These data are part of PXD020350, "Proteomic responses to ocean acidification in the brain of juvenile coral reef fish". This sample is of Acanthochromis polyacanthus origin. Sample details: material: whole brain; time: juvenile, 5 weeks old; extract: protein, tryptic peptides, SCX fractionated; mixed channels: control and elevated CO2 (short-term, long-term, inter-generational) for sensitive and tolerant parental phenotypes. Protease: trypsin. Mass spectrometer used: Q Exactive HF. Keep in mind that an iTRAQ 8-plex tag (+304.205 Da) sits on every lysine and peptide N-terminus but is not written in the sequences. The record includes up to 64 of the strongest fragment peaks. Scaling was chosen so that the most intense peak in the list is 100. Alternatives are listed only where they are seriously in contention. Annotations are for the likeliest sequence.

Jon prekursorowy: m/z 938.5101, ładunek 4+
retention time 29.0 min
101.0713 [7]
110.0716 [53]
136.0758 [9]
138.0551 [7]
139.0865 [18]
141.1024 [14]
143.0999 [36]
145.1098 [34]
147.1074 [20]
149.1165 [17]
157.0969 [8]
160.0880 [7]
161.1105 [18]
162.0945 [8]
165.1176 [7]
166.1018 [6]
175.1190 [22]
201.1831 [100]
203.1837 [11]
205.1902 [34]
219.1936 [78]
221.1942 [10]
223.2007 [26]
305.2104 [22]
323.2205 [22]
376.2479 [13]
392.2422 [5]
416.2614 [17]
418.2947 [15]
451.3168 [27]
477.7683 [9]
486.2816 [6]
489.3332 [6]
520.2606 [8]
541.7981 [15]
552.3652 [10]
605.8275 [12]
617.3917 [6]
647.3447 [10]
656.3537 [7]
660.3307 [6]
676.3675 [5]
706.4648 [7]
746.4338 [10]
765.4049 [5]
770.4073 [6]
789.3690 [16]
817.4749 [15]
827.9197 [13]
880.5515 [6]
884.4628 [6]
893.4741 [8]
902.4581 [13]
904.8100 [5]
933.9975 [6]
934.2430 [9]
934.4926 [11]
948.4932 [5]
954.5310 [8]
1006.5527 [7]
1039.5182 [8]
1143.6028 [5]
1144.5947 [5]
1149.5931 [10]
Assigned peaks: 451.3168 y1 +K, 552.3652 y2 +T, 706.4648 y7²⁺, 376.2479 b1 +A, 489.3332 b2 +L, 617.3917 b3 +Q, 746.4338 b4 +E, 817.4749 b5 +A, 954.5310 b6 +H, 477.7683 b6²⁺, 541.7981 b7²⁺ +Q, 605.8275 b8²⁺ +Q, 656.3537 b9²⁺ +T, 770.4073 b11²⁺ +LD, 827.9197 b12²⁺ +D, 884.4628 b13²⁺ +L, 948.4932 b14²⁺ +Q, 647.3447 b9-H2O²⁺, 1039.5182 b16-H2O²⁺, 101.0713 imm. Q, 110.0716 imm. H, 305.2104 cleaved tag
Candidate: ALQEAHQQTLDDLQAEEDKVNTLTK, probability 0.99
Chemical formula: C140[13C]21H268N43[15N]3O55
Mass error: -2.4 ppm
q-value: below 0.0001
Observed mass: 3750.011 Da
Order not shown by the fragments: L10-D11, A15-D18, K19-L23